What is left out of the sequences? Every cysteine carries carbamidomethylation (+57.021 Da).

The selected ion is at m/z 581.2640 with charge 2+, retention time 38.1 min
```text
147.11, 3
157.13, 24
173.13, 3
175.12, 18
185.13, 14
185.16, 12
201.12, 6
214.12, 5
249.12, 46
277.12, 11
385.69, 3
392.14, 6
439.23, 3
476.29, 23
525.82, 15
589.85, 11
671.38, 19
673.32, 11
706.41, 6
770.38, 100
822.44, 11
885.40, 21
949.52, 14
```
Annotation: y1 (175.12), a2 (249.12), b2 (277.12), y6 2+ (385.69), b3 (392.14), y3 (439.23), y5 (673.32), y6 (770.38), y7 (885.40)
Sequence: FEDPSFYTR
Confidence: 99%
PTMs: none
Elemental formula: C54H72N12O17
Calculated monoisotopic mass: 1160.5138 Da
Error: -0.3 ppm
Residues the ladder does not order: F1-E2, S5-F6, Y7-T8

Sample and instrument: The protease here was trypsin. Instrument | Q Exactive.